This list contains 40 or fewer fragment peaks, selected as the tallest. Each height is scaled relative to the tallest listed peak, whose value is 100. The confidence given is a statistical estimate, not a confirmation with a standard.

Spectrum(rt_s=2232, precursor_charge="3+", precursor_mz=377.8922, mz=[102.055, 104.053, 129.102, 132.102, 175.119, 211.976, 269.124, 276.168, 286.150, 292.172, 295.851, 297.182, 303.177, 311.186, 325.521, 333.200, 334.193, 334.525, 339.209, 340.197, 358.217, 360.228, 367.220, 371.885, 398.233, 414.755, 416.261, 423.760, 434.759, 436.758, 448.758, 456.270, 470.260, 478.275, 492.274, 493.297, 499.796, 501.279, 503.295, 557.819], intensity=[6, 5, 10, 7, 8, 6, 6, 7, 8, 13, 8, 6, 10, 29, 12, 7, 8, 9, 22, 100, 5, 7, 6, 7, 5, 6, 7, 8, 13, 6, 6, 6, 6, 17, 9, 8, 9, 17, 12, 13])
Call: ERTLRRTSL
Est. probability: 90%
Chemical formula: C46H86N18O15 | Monoisotopic mass: 1130.6520 Da | Precursor mass error: +2.4 ppm | Bonds covered: 2 of 8 | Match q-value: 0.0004 | Protein's organism: Homo sapiens | Measured neutral mass: 1130.655 Da | Stretches of unproven order: E1-R2, T3-S8
Ions assigned: 132.10: y1 +L, 423.76: y7++, 286.15: b2 +ER, 414.76: y7-H2O++, 493.30: y8-NH3++, 269.12: b2-NH3, 398.23: b6-NH3++, 448.76: b7-NH3++, 492.27: b8-NH3++, 102.06: a1, 371.89: precursor-H2O+++

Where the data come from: Sample from Homo sapiens. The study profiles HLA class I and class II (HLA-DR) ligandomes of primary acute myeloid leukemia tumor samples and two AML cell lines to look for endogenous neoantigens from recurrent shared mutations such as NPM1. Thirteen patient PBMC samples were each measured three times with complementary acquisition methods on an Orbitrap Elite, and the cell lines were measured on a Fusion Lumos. Sample details: material: peripheral blood mononuclear cells; clinical group: acute myeloid leukemia; extract: HLA-bound peptides (immunoprecipitation). Prep note: protease digestion skipped. Note that fragmentation was by HCD.